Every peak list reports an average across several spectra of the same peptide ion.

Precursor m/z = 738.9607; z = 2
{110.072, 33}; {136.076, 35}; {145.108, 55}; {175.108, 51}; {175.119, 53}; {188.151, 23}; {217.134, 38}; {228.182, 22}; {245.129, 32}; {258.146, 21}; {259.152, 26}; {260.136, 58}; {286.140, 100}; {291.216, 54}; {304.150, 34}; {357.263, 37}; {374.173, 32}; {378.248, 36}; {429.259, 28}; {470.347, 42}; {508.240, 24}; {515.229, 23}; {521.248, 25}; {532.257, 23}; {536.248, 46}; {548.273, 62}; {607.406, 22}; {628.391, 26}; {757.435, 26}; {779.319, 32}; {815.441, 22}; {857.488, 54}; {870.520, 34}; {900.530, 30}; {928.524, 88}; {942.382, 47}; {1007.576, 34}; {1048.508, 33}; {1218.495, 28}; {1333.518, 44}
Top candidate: [iTRAQ4plex]-VILHLEHLSK[iTRAQ4plex], 99%
PTMs: an iTRAQ 4-plex tag on the N-terminus and an iTRAQ 4-plex tag on K10
Calculated mass: 1475.9068 Da
Intensity explained: 26%
Bond coverage: 7 of 9
Peak assignments:
291.216,y1
378.248,y2
628.391,y4
757.435,y5
870.520,y6
1007.576,y7
357.263,b2
470.347,b3
607.406,b4
110.072,imm H
145.108,whole tag

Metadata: Organism(s): Plasmodium falciparum. Fragment ions were generated by HCD.